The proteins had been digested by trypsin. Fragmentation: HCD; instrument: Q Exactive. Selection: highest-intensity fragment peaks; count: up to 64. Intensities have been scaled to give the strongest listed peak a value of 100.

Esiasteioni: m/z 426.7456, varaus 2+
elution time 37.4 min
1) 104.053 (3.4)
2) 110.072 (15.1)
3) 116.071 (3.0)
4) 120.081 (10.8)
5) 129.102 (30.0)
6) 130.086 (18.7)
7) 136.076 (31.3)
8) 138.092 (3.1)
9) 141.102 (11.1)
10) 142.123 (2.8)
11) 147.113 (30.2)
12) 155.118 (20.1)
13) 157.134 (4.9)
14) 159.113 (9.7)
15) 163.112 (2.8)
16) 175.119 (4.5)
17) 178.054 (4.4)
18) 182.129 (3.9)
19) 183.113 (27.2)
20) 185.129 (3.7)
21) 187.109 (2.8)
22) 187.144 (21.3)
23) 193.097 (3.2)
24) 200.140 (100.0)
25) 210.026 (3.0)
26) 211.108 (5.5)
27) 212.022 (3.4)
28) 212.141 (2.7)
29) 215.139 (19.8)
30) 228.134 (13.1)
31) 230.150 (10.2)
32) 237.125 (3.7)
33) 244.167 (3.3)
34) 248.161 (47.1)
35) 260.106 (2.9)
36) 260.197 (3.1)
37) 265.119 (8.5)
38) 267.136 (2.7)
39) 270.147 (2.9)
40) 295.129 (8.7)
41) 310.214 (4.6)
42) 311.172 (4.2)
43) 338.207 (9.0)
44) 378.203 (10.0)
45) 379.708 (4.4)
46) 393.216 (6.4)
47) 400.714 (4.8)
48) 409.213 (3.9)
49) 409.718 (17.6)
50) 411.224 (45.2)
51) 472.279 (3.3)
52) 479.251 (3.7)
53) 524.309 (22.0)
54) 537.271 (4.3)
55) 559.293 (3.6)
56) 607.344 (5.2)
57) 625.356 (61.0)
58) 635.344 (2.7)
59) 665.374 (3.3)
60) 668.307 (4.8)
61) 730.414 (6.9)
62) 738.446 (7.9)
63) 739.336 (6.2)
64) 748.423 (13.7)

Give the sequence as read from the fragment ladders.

Precursor m/z 426.7456, charge 2+, neutral mass 851.477 Da.

In the y series, reading runs from the C-terminus and begins at water plus a proton (19.018):
y1 147.113: +128.095 = K
y2 248.161: +101.048 = T
y3 411.224: +163.063 = Y
y4 524.309: +113.085 = L/I
y5 625.356: +101.047 = T
y6 738.446: +113.090 = L/I
Spacing between the final y ion and MH+: 114.04 = N

It matches NLTLYTK, which is 851.475 Da by calculation. The ladders do not distinguish L from I.

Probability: 0.99
Ions assigned: {"a_2": 200.140, "y_5": 625.356, "y_2": 248.161, "y_3": 411.224, "Y immonium": 136.076, "y_1": 147.113, "y_1-H2O": 129.102, "y_4": 524.309, "internal LT-CO": 187.144, "internal LT": 215.139, "y_1-NH3": 130.086, "b_2": 228.134, "y_2-H2O": 230.150, "internal TLY": 378.203, "internal YT": 265.119, "y_6": 738.446, "y_3-H2O": 393.216, "b_2-NH3": 211.108, "y_5-H2O": 607.344, "b_3-H2O": 311.172, "internal TLYT": 479.251, "internal YT-CO": 237.125}